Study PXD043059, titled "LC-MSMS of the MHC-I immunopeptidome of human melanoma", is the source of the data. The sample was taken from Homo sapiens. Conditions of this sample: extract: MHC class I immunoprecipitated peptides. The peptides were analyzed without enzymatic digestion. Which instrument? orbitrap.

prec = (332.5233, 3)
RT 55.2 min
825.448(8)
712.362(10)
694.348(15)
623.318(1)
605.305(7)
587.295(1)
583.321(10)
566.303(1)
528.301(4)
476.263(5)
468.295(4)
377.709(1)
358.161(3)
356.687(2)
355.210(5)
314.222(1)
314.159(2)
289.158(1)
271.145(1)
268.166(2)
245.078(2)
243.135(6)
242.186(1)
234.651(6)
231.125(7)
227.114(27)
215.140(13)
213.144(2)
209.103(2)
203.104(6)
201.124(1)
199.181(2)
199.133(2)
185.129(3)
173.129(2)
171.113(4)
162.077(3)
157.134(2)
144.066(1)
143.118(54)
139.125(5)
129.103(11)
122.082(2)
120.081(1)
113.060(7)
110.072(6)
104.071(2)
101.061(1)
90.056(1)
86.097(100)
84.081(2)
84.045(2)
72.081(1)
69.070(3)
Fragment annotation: y(1) +A at 90.056; y(3) +HK at 355.210; y(4) +L at 468.295; y(4)++ at 234.651; y(5) +D at 583.321; y(6) +E at 712.362; y(6)++ at 356.687; y(7) +L at 825.448; b(2) +AV at 171.113; y(2)-NH3 at 201.124; y(6)-H2O at 694.348; a(2) at 143.118; int. LE-CO at 215.140; int. LE at 243.135; int. ED at 245.078; int. LED at 358.161; V immonium at 72.081; E-H2O immonium at 84.045; K-NH3 immonium at 84.081; L/I immonium at 86.097; H immonium at 110.072
Putative peptide: AVLEDLHKA
How sure: 95%
Mods: none
Formula: C44H74N12O14
Calculated mass: 994.5447 Da
Error: +3.3 ppm
Backbone bonds with an ion: 6 of 8
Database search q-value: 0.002
Source protein: Polyamine-transporting ATPase 13A3 (ATP13A3, Q9H7F0)
Species: Homo sapiens
Precursor neutral mass: 994.548 Da
Stretches of unproven order: A1-V2, H7-K8